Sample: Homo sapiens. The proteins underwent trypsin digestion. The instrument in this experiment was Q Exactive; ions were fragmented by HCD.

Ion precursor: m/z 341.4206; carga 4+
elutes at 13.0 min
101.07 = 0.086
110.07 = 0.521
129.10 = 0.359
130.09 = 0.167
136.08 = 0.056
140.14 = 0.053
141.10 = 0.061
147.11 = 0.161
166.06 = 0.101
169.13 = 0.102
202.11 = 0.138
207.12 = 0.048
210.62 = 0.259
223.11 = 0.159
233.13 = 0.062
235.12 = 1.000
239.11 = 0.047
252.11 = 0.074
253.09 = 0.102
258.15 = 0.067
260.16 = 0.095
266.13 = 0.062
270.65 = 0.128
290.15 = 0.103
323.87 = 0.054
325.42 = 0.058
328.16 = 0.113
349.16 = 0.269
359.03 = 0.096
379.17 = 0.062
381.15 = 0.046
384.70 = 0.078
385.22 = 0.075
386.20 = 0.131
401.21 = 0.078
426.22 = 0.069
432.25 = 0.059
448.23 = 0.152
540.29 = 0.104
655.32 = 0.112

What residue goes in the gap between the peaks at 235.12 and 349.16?
Measured gap 114.04 versus residue mass 114.04: a match to asparagine (N).

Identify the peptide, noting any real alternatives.
1. PHNVM[Oxidation]IDHQQK (99%)

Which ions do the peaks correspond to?
ion	m/z
Imm-Q	101.07
Imm-H	110.07
y1-H2O	129.10
y1-NH3	130.09
y1	147.11
a2	207.12
b2	235.12
int(HN)	252.11
int(DH)	253.09
y2-NH3	258.15
int(HQ)	266.13
y4++	270.65
prec-CH4SO++++	325.42
y5++	328.16
b3	349.16
int(DHQ)	381.15
y6++	384.70
y3-NH3	386.20
b4	448.23
y4	540.29
y5	655.32